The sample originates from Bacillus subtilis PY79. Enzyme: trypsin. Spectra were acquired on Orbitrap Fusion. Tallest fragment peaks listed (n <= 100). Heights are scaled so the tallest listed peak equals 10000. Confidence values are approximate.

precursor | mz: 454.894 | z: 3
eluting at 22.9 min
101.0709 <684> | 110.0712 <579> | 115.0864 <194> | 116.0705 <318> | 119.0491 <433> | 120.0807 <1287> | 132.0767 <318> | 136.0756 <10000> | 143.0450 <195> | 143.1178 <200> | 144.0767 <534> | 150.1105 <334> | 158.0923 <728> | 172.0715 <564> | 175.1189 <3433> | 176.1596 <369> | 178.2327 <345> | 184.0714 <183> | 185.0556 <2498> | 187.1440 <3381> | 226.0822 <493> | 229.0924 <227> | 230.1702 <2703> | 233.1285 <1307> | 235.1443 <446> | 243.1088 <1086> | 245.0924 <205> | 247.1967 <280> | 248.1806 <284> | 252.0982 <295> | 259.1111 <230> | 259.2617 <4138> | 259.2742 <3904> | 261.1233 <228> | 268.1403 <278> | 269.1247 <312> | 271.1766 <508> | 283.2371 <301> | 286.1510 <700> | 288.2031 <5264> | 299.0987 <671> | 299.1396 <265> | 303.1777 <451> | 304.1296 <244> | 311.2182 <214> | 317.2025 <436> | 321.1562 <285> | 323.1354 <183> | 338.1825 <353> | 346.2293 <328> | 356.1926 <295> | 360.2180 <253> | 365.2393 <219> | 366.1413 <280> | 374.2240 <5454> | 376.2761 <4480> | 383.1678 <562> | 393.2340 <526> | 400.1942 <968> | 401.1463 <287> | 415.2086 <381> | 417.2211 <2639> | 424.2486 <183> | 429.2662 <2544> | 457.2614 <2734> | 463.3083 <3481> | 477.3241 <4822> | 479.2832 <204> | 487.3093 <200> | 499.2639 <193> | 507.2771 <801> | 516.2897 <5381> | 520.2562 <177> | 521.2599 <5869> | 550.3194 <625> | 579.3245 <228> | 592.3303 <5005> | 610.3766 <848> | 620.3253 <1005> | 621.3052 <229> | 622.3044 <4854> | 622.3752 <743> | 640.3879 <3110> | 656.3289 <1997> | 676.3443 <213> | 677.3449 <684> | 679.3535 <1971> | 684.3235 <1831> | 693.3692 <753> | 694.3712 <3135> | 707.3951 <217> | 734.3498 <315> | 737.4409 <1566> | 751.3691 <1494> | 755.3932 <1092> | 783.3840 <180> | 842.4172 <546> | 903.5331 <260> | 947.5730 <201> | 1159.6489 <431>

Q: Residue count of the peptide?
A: A total of 9 residues.

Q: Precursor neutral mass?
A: 1361.660 Da. Working: subtract the proton mass 1.00728 from the m/z, then multiply by 3.

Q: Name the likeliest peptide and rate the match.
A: [+229.1629]-SGM[+15.9949]YYVNQR [confident]

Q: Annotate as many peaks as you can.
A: {"175.1189": "y1", "303.1777": "y2", "417.2211": "y3", "516.2897": "y4", "679.3535": "y5", "842.4172": "y6", "317.2025": "b1", "374.2240": "b2", "521.2599": "b3", "684.3235": "b4", "158.0923": "y1-NH3", "286.1510": "y2-NH3", "400.1942": "y3-NH3", "499.2639": "y4-NH3", "457.2614": "b3-CH4SO", "620.3253": "b4-CH4SO", "783.3840": "b5-CH4SO", "346.2293": "a2", "656.3289": "a4", "101.0709": "imm Q", "136.0756": "imm Y", "230.1702": "tag ion"}

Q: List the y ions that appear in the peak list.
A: y1, y2, y3, y4, y5 and y6.

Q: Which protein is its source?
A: Small ribosomal subunit protein uS2 (rpsB, P21464), residues 87 to 95.

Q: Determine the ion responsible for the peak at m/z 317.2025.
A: m/z 317.2025 is assigned as b1, that is, the first residue (S), charge 1+.

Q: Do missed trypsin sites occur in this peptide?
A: None.